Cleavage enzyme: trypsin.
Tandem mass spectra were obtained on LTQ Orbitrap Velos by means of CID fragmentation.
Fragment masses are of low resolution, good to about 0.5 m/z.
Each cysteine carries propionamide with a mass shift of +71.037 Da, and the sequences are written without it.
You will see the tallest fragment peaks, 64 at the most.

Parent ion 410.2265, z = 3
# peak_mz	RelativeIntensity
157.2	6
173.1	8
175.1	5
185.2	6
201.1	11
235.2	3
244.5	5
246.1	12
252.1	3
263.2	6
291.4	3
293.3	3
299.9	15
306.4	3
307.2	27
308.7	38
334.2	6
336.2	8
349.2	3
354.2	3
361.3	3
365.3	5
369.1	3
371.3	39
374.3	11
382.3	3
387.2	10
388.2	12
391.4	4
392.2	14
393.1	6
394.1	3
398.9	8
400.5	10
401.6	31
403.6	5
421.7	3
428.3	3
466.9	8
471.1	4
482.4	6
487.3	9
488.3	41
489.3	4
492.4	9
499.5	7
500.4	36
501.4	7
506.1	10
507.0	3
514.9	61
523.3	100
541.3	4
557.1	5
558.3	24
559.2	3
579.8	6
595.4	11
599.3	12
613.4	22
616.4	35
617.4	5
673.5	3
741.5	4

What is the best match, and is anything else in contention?
TVGELIQNQAR (0.99)

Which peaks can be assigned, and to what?
y1 = 175.1; y2 = 246.1; y3 = 374.3; y4 = 488.3; y5 = 616.4; y5 2+ = 308.7; y6 2+ = 365.3; y9 2+ = 514.9; b2 = 201.1; b4 = 387.2; b5 = 500.4; b6 = 613.4; b6 2+ = 307.2; b7 = 741.5; b7 2+ = 371.3; b8 2+ = 428.3; b9 2+ = 492.4; y1-H2O = 157.2; y5-NH3 = 599.3; b6-H2O = 595.4; y4 M+1 = 489.3; b5 M+1 = 501.4; y5 M+1 = 617.4

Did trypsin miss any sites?
No site was missed.

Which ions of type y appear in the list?
y1, y2, y3, y4, y5, y6 and y9.

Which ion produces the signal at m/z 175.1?
m/z 175.1 is assigned as y1, that is, the last residue (R), charge 1+.